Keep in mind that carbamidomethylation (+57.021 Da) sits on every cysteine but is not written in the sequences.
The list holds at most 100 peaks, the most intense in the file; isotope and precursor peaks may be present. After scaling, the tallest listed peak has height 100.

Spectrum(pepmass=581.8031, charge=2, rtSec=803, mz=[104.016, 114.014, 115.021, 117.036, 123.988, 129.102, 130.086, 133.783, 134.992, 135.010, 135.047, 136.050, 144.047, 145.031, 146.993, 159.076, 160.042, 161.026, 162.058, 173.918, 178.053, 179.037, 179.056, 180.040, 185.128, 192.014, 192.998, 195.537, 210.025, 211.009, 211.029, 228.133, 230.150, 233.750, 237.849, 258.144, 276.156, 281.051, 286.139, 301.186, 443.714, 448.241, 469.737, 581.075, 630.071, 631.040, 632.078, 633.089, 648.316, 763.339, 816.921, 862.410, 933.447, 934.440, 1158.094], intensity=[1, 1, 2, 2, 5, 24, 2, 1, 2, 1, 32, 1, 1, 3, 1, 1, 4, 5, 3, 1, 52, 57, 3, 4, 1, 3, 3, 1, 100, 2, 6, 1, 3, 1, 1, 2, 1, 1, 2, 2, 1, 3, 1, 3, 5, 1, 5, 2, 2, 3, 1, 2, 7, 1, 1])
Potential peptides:
* TKAVDAETAEK (90%)
Calculated mass: 1161.5877 Da
Precursor error: +3.4 ppm
Taxon: Streptococcus sp.
Observed mass: 1161.592 Da
Residues the ladder does not order: T1-K2, A6-E7, T8-A9, E10-K11
What each peak is: {"276.16": "y2", "448.24": "y4", "648.32": "y6", "763.34": "y7", "862.41": "y8", "933.45": "y9", "230.15": "b2", "301.19": "b3", "258.14": "b5²⁺", "129.10": "y1-H2O", "130.09": "y1-NH3"}

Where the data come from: Organism of origin: Homo sapiens. The sample: strain: HEC-1-B; material: cells; treatment: IgG control immunoprecipitation. Digest: trypsin. These are HCD spectra acquired on LTQ Orbitrap Elite.